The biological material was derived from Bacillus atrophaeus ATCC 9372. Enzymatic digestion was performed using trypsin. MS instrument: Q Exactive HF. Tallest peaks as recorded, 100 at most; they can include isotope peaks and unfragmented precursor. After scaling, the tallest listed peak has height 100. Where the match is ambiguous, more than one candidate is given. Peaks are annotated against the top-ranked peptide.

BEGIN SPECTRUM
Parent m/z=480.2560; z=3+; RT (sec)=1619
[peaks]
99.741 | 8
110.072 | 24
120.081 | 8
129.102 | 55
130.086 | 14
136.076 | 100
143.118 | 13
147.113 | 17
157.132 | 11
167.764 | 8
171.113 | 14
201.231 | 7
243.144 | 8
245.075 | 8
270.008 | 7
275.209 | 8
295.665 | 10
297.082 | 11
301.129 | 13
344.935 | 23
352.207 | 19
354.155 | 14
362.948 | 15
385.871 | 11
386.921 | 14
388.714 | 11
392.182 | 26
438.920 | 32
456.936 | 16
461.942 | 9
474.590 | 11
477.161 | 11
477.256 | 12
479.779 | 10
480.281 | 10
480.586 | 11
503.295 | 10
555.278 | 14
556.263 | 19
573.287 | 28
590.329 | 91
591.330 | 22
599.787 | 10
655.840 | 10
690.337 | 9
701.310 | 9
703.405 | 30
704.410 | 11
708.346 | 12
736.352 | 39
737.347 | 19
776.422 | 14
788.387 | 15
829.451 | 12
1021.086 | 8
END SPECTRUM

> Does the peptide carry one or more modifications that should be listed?
None to report.

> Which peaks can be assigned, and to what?
y1 +K 147.113 | y2 +K 275.209 | y4 +NN 503.295 | y5 +S 590.329 | y5++ 295.665 | y6 +L 703.405 | y6++ 352.207 | y8++ +SY 477.256 | y11++ +IDE 655.840 | b5 573.287 | b6 +Y 736.352 | y1-H2O 129.102 | y1-NH3 130.086 | b5-H2O 555.278 | b5-NH3 556.263 | prec-NH3+++ 474.590 | int(NK) 243.144 | int(DE) 245.075 | Y immonium 136.076 | y5 isotope 591.330 | y6 isotope 704.410

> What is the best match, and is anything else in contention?
- KIDESYLSNNKK (prob. 0.99)

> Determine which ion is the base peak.
Peak at m/z 136.076, assigned Y immonium: the immonium ion of tyrosine.

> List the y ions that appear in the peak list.
y1, y2, y4, y5, y6, y8 and y11.

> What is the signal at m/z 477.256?
The peak at m/z 477.256 belongs to y8++, i.e. the last 8 residues (SYLSNNKK), charge 2+.

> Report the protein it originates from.
Signal peptidase I (BATR1942_04970, A0ABM5LVM0), residues 116 to 127.